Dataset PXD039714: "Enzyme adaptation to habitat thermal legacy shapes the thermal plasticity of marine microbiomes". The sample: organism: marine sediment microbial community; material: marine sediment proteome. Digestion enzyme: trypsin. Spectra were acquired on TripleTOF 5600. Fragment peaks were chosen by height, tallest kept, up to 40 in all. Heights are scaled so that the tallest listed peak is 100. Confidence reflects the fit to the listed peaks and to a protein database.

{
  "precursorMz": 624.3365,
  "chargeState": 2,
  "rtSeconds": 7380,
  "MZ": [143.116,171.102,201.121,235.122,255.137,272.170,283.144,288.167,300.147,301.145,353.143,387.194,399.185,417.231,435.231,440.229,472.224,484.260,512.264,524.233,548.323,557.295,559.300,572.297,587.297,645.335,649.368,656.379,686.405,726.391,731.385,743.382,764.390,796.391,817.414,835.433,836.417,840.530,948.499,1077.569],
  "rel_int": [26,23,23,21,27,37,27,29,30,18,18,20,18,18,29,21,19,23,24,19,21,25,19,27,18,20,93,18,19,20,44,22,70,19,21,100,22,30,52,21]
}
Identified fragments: {"y2": 272.170, "y3": 435.231, "y4": 548.323, "y5": 649.368, "y6": 764.390, "y7": 835.433, "y8": 948.499, "y9": 1077.569, "y7-18": 817.414, "a2": 143.116}
Shortlist: {"GLELADTLYPR": "50%", "GLELADTIYPR": "50%"}
Neutral mass: 1246.658 Da